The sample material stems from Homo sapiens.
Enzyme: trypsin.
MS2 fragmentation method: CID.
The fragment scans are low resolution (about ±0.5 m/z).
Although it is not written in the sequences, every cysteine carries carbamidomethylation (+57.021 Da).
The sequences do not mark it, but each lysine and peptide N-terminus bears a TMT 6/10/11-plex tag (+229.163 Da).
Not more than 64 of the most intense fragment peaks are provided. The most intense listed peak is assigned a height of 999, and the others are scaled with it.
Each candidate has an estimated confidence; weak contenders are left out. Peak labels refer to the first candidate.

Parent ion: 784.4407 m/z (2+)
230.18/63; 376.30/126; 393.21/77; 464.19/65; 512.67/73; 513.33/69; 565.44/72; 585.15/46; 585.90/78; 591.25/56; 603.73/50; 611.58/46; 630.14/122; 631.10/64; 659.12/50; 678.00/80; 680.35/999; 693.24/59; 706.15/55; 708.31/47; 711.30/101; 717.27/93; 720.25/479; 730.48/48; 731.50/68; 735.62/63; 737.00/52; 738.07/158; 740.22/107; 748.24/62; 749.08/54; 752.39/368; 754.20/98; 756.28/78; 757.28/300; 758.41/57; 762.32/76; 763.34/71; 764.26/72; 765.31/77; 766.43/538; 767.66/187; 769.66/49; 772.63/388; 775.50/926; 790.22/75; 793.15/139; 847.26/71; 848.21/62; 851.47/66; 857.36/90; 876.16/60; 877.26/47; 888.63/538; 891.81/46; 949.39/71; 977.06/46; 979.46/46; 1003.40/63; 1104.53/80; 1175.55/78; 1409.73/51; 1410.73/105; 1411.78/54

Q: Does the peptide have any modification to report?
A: No modifications to list.

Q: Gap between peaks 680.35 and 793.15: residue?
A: A difference of 112.80 is observed; it matches leucine or isoleucine (L/I), residue mass 113.08.

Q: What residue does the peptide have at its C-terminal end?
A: Lysine, written K.

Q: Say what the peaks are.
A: y1 +K = 376.30 | y3 +SQ = 591.25 | y6 +IPS = 888.63 | y7 +D = 1003.40 | y8 +T = 1104.53 | b1 +Y = 393.21 | b2 +A = 464.19 | b3 +T = 565.44 | b4 +D = 680.35 | b5 +I = 793.15

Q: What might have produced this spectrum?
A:
- YATDIPSSQK (prob. 99%)

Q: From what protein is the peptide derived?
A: Adenomatous polyposis coli protein (APC, P25054), residues 1183 to 1192.

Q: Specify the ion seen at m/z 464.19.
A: At m/z 464.19 the ion is b2, which denotes the first 2 residues (YA), charge 1+.

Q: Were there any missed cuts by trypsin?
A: No missed sites.

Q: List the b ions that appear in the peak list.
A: b1, b2, b3, b4 and b5.